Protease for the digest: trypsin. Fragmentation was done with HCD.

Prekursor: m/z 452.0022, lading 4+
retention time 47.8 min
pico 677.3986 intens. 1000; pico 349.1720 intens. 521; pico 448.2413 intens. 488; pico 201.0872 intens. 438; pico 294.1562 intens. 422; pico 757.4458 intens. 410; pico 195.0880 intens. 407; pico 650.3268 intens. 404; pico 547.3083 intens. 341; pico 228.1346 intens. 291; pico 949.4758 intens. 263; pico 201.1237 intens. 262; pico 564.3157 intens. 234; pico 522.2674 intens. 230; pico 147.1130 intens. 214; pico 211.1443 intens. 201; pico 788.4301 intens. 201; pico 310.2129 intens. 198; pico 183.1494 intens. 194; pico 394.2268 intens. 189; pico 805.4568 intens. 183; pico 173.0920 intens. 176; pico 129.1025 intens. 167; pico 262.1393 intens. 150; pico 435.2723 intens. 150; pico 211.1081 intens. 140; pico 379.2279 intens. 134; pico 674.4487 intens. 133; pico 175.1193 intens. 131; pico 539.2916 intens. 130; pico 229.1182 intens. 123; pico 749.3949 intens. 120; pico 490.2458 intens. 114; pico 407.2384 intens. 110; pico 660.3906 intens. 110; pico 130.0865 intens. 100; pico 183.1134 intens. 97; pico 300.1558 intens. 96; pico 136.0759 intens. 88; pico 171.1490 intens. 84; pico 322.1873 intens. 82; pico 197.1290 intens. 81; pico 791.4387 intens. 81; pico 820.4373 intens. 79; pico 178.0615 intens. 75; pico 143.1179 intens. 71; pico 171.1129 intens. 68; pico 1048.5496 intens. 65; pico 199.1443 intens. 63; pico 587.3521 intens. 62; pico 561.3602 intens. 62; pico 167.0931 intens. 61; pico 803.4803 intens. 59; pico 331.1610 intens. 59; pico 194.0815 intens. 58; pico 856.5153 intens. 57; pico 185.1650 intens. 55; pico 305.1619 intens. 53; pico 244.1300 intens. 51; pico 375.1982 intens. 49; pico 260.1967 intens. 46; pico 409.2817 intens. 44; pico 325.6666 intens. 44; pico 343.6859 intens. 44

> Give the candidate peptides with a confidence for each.
1. GHVIDQVAEVPLVVSDK (99%)

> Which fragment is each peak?
mz,ion
147.1130,y1+ +K
262.1393,y2+ +D
349.1720,y3+ +S
448.2413,y4+ +V
547.3083,y5+ +V
660.3906,y6+ +L
757.4458,y7+ +P
379.2279,y7++
856.5153,y8+ +V
195.0880,b2+ +GH
294.1562,b3+ +V
407.2384,b4+ +I
522.2674,b5+ +D
650.3268,b6+ +Q
325.6666,b6++
749.3949,b7+ +V
375.1982,b7++
820.4373,b8+ +A
949.4758,b9+ +E
1048.5496,b10+ +V
129.1025,y1-H2O+
130.0865,y1-NH3+
244.1300,y2-H2O+
331.1610,y3-H2O+
322.1873,y6-NH3++
167.0931,a2+
143.1179,internal-VA-CO
171.1129,internal-VA
171.1490,internal-VV-CO
173.0920,internal-AE-CO
183.1494,internal-PL-CO
197.1290,internal-VP
199.1443,internal-VV
201.0872,internal-AE
201.1237,internal-ID-CO
211.1443,internal-PL
228.1346,internal-QV
229.1182,internal-ID
300.1558,internal-VAE
310.2129,internal-VPL
409.2817,internal-VPLV

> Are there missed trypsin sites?
There are none.